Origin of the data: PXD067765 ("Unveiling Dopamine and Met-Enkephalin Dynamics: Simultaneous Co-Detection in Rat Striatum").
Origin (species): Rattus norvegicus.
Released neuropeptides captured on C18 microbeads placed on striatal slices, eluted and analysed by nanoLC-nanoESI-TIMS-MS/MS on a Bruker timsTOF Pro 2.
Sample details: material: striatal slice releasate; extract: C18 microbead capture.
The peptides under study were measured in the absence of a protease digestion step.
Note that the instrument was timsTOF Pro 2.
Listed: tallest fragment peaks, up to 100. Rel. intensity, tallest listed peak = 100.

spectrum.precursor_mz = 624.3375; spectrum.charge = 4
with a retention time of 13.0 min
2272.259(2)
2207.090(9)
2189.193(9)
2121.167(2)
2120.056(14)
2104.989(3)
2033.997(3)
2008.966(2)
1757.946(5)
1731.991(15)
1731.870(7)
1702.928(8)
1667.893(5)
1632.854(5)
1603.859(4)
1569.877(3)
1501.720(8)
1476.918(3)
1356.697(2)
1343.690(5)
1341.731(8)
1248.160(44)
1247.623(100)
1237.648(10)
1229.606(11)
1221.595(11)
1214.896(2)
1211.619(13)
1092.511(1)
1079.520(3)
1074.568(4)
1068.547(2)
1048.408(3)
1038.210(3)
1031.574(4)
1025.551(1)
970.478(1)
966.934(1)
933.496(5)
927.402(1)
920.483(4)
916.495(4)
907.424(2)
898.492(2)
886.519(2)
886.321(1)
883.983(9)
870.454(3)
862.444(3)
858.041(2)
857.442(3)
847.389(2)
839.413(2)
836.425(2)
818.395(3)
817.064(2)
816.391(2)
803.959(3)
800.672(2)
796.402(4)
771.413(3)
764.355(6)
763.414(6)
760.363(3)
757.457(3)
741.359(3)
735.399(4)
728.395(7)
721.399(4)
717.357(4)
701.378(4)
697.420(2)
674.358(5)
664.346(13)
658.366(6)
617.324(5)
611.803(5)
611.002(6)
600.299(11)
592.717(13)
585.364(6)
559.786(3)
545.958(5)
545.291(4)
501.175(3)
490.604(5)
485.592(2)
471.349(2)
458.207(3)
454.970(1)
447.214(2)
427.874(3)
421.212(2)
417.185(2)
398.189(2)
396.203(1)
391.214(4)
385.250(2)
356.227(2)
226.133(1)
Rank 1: RGLSGEKAVGKEEKYVVTSEKLS
Chance of being right: 90%
Modified residues: none | Formula: C108H184N30O37 | Mass error: -9.2 ppm | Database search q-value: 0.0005
Fragment annotation:
mz,ion
391.214,b8-H2O++
490.604,b14+++
545.291,y5-H2O
600.299,b6
611.002,b17+++
664.346,y6
728.395,b7
735.399,b14++
763.414,y7
857.442,b16-H2O++
883.983,y16++
898.492,b9
1025.551,y9
1074.568,b20++
1341.731,b13
1632.854,b15
1731.991,b16